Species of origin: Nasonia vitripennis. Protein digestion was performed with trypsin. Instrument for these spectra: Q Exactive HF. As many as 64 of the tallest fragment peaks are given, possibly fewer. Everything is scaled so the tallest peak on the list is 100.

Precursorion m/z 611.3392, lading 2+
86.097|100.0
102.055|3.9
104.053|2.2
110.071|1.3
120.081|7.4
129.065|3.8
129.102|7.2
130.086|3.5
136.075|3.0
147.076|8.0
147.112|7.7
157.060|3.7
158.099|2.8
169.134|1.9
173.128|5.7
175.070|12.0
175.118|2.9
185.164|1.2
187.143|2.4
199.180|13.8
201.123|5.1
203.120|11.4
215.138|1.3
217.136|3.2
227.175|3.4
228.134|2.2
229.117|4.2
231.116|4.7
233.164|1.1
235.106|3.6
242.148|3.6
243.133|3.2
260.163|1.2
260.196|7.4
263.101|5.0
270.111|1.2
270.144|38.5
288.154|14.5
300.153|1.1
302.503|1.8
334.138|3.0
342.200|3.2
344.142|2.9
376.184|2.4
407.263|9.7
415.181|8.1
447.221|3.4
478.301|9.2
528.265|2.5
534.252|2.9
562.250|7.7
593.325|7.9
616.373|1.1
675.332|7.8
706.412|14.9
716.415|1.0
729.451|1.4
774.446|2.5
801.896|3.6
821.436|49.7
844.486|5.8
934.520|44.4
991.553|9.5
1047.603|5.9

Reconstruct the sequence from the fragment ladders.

Neutral mass 1220.664 Da (precursor m/z 611.3392, 2+).

From a start of water plus a proton (19.018), the y ions read from the C-terminal end:
y1 147.112: +128.094 = K
y2 260.196: +113.084 = L/I
y3 407.263: +147.067 = F
y4 478.301: +71.038 = A
y5 593.325: +115.024 = D
y6 706.412: +113.087 = L/I
y7 821.436: +115.024 = D
y8 934.520: +113.084 = L/I
y9 1047.603: +113.083 = L/I
The last y ion falls 174.07 short of MH+, which corresponds to tentatively S + S

b series (read from the N-terminus; start 1.007, a proton):
b2 175.070: +174.063 = tentatively S + S
b3 288.154: +113.084 = L/I

That gives [174.063]LLDLDAFLK; these steps do not settle the rest. Each L may be isoleucine.

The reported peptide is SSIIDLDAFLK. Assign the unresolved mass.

SS accounts for the 174.063 gap (calc. 174.064).
The peptide's calculated mass is 1220.665 Da.

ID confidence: 0.99
Assigned peaks: 147.112: y1, 260.196: y2, 407.263: y3, 478.301: y4, 593.325: y5, 706.412: y6, 821.436: y7, 934.520: y8, 1047.603: y9, 175.070: b2, 288.154: b3, 129.102: y1-H2O, 130.086: y1-NH3, 157.060: b2-H2O, 270.144: b3-H2O, 147.076: a2, 260.163: a3, 173.128: internal-SI-CO, 199.180: internal-II-CO, 201.123: internal-SI, 227.175: internal-II, 229.117: internal-ID, 300.153: internal-LDA, 334.138: internal-DAF, 342.200: internal-IID, 344.142: internal-DLD, 415.181: internal-DLDA, 447.221: internal-LDAF, 86.097: L/I immonium, 120.081: F immonium